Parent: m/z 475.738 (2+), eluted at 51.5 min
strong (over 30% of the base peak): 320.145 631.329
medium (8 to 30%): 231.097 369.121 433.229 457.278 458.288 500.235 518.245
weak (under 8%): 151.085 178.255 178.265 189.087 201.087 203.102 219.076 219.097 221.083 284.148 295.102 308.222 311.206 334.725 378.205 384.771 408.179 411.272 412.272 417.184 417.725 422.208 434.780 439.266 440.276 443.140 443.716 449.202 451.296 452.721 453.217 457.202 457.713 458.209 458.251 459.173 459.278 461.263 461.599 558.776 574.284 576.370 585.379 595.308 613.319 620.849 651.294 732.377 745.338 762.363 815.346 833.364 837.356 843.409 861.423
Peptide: DTSTIITEA [0.99]
Formula: C39H67N9O18 | Share of listed intensity explained: 64% | Bonds covered: 4 of 8 | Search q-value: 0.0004 | Protein match: Microtubule cross-linking factor 3 (MTCL3, Q5TF21) | Protein positions: 835-843 | Organism: Homo sapiens | Residues the ladder does not order: D1-I5
Fragment ions:
189.09	a_2
201.09	y_2-18
203.10	internal-TE-28
219.10	y_2
231.10	internal-TE
320.15	y_3
433.23	y_4
500.24	b_5-18
518.25	b_5
613.32	b_6-18
631.33	b_6
732.38	b_7
843.41	b_8-18
861.42	b_8

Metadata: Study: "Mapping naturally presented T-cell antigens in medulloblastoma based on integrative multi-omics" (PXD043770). Material from Homo sapiens was analysed. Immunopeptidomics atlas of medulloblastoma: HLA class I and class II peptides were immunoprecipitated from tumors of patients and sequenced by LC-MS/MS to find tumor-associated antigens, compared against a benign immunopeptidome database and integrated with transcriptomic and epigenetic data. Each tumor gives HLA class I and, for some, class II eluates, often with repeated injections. Experimental condition: material: brain tumor tissue; clinical group: medulloblastoma; extract: HLA class I immunoprecipitation (W6/32). Measurement was carried out with no protease digestion. MS/MS on Orbitrap Fusion Lumos, fragmentation by CID.